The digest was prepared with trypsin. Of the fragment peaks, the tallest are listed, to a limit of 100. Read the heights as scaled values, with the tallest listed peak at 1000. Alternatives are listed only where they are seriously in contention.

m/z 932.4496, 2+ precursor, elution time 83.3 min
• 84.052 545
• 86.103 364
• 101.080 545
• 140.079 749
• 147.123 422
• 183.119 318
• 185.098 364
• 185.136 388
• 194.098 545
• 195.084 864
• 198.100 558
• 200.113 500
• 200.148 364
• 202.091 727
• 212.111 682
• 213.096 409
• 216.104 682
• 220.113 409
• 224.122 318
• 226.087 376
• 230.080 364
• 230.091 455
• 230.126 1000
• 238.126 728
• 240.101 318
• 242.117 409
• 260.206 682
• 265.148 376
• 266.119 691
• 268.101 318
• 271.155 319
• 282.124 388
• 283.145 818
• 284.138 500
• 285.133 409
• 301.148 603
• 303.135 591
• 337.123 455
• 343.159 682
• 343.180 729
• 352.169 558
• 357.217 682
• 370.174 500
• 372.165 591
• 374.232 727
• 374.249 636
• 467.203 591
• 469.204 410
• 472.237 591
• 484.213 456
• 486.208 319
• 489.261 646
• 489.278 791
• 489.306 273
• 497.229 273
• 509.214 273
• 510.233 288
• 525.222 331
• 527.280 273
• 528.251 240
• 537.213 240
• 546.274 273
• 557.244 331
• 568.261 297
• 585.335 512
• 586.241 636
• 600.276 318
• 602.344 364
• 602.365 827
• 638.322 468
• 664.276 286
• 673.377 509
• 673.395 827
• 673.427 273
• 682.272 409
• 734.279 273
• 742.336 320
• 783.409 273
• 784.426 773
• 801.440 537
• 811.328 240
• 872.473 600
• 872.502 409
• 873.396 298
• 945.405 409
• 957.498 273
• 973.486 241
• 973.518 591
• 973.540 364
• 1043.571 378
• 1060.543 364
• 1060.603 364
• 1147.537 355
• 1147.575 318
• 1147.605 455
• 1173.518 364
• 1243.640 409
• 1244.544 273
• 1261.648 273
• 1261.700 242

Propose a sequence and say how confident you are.
QTASNTNSSTAQAIDNLK (99%)

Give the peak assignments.
- b3-H2O, 283.145
- b3, 301.148
- int IDN, 343.159
- y3-NH3, 357.217
- b4-H2O, 370.174
- y3, 374.232
- y4-NH3, 472.237
- b5-H2O, 484.213
- y4, 489.261
- y5-NH3, 585.335
- b6-NH3, 586.241
- y5, 602.344
- y6, 673.395
- y7-NH3, 784.426
- y7, 801.440
- y8, 872.473
- y9, 973.540
- y10, 1060.543
- y11, 1147.605
- b12-H2O, 1173.518
- y12-H2O, 1243.640
- b13-H2O, 1244.544
- y12, 1261.648

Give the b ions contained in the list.
b3.

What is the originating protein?
Outer membrane protein (F7218_00640, A0A7K1NYW6, Helicobacter pylori), residues 64 to 81; the same sequence is also encoded elsewhere (other genes: 6).

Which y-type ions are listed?
y3, y4, y5, y6, y7, y8, y9, y10, y11 and y12.

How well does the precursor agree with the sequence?
m/z calculated: 932.4558. Resulting error: -6.6 ppm.